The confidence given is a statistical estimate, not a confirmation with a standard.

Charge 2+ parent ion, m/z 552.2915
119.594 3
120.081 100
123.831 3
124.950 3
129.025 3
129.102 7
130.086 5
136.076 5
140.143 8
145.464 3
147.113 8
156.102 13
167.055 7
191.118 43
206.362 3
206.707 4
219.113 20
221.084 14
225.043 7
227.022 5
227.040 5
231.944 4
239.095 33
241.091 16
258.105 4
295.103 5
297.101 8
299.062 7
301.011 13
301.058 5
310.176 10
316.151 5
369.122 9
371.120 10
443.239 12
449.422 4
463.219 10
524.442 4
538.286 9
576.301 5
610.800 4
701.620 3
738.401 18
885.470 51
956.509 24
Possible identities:
#1 FAFK(lac)DIYK, probability 90%
Mods: lactylation on K4
Chemical formula: C55H78N10O14
Mass error: -1.3 ppm
Intensity explained: 61%
Bond coverage: 6 of 7
Fragment ions:
120.081: imm. F
885.470: y6
191.118: a2
956.509: y7
219.113: b2
738.401: y5
443.239: y6++
310.176: y2
463.219: internal-FK(lac)D
538.286: y4
147.113: y1
129.102: y1-H2O
576.301: internal-FK(lac)DI
316.151: internal-K(lac)D
136.076: imm. Y
130.086: y1-NH3

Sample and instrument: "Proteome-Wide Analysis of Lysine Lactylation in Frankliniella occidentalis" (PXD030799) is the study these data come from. Sample origin: Frankliniella sp. BIOUG14947-G11. Recorded for this sample: material: whole insect; extract: anti-lactyllysine immunoaffinity enrichment. The protease used was trypsin. MS/MS on Q Exactive HF, fragmentation by HCD.